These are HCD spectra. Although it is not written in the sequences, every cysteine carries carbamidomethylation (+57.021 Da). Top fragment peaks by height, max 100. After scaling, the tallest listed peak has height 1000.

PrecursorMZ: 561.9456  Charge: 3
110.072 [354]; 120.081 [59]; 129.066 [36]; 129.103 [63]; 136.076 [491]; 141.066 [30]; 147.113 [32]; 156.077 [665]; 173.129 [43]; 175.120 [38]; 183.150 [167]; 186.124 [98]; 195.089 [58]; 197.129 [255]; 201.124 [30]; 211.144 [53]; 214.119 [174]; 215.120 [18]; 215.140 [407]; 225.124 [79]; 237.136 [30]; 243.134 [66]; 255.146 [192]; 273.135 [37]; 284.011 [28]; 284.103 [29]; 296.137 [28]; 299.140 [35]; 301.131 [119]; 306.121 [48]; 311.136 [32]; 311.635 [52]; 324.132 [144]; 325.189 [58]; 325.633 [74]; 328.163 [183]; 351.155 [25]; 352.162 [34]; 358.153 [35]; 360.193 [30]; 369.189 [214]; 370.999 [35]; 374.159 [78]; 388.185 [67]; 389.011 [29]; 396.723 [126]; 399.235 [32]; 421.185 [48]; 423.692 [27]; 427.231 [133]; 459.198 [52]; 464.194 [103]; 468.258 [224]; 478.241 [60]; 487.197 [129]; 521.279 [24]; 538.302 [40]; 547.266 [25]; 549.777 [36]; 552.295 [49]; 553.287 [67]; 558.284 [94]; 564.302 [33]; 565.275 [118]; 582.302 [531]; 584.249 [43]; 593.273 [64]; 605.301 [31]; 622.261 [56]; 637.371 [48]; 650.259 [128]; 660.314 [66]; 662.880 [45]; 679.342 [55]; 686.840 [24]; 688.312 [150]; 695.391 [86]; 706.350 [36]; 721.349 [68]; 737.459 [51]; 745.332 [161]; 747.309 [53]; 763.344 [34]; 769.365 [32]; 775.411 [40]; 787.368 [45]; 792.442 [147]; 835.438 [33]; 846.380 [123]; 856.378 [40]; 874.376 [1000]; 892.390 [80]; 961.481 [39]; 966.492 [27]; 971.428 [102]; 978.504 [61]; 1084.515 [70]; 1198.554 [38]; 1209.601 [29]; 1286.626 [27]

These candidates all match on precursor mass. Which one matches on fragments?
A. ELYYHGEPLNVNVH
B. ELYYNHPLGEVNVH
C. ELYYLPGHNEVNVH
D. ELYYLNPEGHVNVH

A, which is ELYYHGEPLNVNVH.

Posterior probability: 99%
Fragment assignments:
- y1 +H, 156.077
- y2 +V, 255.146
- y3 +N, 369.189
- y4 +V, 468.258
- y5 +N, 582.302
- y6 +L, 695.391
- y7 +P, 792.442
- y7^2, 396.723
- y9 +GE, 978.504
- y10^2 +H, 558.284
- y12^2 +YY, 721.349
- b2 +EL, 243.134
- b6, 763.344
- b7 +E, 892.390
- y2-H2O, 237.136
- y3-NH3, 352.162
- y5-NH3, 565.275
- y7-NH3, 775.411
- y9-NH3, 961.481
- y10-NH3^2, 549.777
- b2-H2O, 225.124
- b3-H2O, 388.185
- b5-H2O, 688.312
- b6-H2O, 745.332
- b7-H2O, 874.376
- b8-H2O, 971.428
- b9-H2O, 1084.515
- b10-H2O, 1198.554
- a2, 215.140
- int(PL-CO), 183.150
- int(NV-CO), 186.124
- int(HG), 195.089
- int(PL), 211.144
- int(NV), 214.119
- int(YH-CO), 273.135
- int(YH), 301.131
- int(HGE-H2O), 306.121
- int(HGE), 324.132
- int(PLN), 325.189
- int(NVN), 328.163
- int(YHG), 358.153
- int(HGEP), 421.185
- int(NVNV), 427.231
- int(YYH), 464.194
- int(YHGE), 487.197
- int(PLNVN), 538.302
- int(PLNVNV), 637.371
- imm. H, 110.072
- imm. Y, 136.076